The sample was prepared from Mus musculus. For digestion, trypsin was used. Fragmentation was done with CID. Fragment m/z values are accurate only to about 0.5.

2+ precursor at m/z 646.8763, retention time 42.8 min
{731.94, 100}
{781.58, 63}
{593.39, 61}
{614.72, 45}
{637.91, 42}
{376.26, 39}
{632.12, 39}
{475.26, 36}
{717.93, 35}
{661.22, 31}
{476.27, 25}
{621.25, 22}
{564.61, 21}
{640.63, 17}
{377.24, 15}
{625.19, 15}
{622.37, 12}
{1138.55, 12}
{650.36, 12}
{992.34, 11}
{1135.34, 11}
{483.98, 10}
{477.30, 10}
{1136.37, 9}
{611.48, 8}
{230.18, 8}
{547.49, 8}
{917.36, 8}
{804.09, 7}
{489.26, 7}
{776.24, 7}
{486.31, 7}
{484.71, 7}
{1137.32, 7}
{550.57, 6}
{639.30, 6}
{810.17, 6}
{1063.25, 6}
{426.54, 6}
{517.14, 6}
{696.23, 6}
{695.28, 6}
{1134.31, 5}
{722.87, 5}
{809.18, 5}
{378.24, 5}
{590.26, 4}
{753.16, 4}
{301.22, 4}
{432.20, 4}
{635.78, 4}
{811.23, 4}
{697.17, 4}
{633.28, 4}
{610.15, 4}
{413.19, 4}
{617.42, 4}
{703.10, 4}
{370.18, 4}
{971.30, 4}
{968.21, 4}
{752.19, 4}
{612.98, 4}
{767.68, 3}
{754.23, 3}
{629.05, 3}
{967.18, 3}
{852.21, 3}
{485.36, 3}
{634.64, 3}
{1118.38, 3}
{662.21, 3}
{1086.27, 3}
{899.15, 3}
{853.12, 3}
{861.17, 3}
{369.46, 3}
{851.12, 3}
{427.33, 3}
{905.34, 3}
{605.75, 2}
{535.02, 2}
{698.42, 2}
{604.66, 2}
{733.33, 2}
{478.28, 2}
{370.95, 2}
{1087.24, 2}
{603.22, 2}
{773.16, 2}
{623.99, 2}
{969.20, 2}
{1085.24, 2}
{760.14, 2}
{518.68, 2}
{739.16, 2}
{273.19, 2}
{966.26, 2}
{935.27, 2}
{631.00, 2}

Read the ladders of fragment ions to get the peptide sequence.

With a charge of 2+, the precursor at m/z 646.8763 amounts to 1291.738 Da as a neutral molecule.

y series, read from the C-terminus, starting from water plus a proton (19.018):
y1 376.26: +357.24 = K(+229.16)
y3 590.26: +214.00 = a gap (could be D + V, or L/I + T, in either order)
y4 661.22: +70.96 = A
y6 905.34: +244.12 = a gap (could be D + E, or F + P, or L/I + M, or M(+15.99) + P, in either order)
y7 992.34: +87.00 = S
Gap from the last y ion to MH+: 300.41 = A with the terminal +229.16

b ladder, starting at 1.007 for a proton, read from the N-terminus:
b 517.14: +516.13 = a gap (could be M + R, or T + W, after taking off the terminal +229.16, in either order)
b 632.12: +114.98 = D
b 703.10: +70.98 = A
b 804.09: +100.99 = T
b 917.36: +113.27 = L/I
MH+ minus water minus the last b ion: 357.37 = K(+229.16)

Given the precursor mass, the b ion at 517.14 and the y ion at 905.34 break bonds that are 128.73 apart: E

The matching sequence is (+229.16)-ASEDATIK(+229.16), which has a calculated mass of 1291.739 Da. Caveat: nothing in these steps tells L from I.

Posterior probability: 0.95
Peaks accounted for: {"b2-H2O": 370.18, "y1": 376.26, "b3": 517.14, "y3": 590.26, "b4": 632.12, "b4 iso1": 633.28, "parent-H2O++": 637.91, "y4": 661.22, "y4 iso1": 662.21, "b5": 703.10, "b6": 804.09, "y6": 905.34, "b7": 917.36, "y7": 992.34}